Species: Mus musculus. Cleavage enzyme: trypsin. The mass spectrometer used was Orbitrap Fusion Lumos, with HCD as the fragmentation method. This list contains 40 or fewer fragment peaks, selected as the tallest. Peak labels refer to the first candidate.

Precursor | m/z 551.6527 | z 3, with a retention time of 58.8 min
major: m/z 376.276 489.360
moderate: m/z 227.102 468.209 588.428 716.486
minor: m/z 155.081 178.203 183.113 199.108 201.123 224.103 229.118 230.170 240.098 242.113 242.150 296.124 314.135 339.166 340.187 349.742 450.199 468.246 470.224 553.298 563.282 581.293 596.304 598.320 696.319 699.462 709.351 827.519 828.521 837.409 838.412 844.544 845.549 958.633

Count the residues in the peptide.
Its length is 13 residues.

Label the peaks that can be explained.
{"y(1)": 376.28, "y(2)": 489.36, "y(3)": 588.43, "y(4)": 716.49, "y(5)": 844.54, "b(2)": 229.12, "b(5)": 470.22, "b(7)": 696.32, "y(4)-NH3": 699.46, "y(5)-NH3": 827.52, "a(2)": 201.12, "PG internal": 155.08, "PE-CO internal": 199.11, "PGS-H2O internal": 224.10, "PE internal": 227.10, "PGS internal": 242.11, "LQ internal": 242.15, "SPE-H2O internal": 296.12, "SPE internal": 314.14, "PGSP internal": 339.17, "PEL internal": 340.19, "PGSPE internal": 468.21, "PELQ internal": 468.25, "PGSPEL internal": 581.29, "PELQQ internal": 596.30, "cleaved tag": 230.17, "y(5)-NH3 13C": 828.52}

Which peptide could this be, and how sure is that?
{"LDPGSPELQQVLK(tmt)": "99%"}

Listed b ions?
b2, b5 and b7.

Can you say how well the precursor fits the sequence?
We calculate m/z 551.6522, so the error is +0.9 ppm.

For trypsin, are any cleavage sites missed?
No site was missed.